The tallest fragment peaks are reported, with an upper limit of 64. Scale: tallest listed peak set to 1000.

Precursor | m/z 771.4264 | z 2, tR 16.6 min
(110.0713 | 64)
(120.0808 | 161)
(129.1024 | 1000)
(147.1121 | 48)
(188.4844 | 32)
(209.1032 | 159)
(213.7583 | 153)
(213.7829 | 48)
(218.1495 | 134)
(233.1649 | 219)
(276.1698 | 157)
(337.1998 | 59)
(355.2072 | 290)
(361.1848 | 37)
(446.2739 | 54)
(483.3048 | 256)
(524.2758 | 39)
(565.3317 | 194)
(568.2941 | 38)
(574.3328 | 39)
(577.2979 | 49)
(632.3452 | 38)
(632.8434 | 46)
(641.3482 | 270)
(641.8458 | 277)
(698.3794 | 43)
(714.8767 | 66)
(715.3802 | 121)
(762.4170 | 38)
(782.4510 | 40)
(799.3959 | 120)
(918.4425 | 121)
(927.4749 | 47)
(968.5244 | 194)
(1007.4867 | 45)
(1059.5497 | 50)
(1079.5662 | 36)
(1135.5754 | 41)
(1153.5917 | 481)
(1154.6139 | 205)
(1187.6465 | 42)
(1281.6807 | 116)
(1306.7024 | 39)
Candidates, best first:
  IFKGQGEALDKHAK: 99%
Modifications: none; Error: +1.3 ppm; Share of listed intensity explained: 80%; Backbone bonds with an ion: 10 of 13; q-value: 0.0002; Neutral mass: 1540.838 Da
Explained peaks:
110.0713 → imm H
120.0808 → imm F
129.1024 → y1-H2O
147.1121 → y1
209.1032 → int HA
218.1495 → y2
233.1649 → a2
276.1698 → int FK
337.1998 → y3-H2O
355.2072 → y3
446.2739 → b4
483.3048 → y4
568.2941 → y11-H2O^2+
574.3328 → b5
577.2979 → y11^2+
632.3452 → y12-H2O^2+
632.8434 → y12-NH3^2+
641.3482 → y12^2+
641.8458 → y12^2+ iso1
698.3794 → b13^2+
714.8767 → y13^2+
762.4170 → precursor-H2O^2+
782.4510 → y7
968.5244 → y9
1059.5497 → b10
1079.5662 → y10-NH3
1135.5754 → y11-H2O
1153.5917 → y11
1187.6465 → b11
1281.6807 → y12
1306.7024 → b12-H2O

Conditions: This one is from Dreissena polymorpha. Protein cleavage by trypsin. Spectrometer: Q Exactive HF.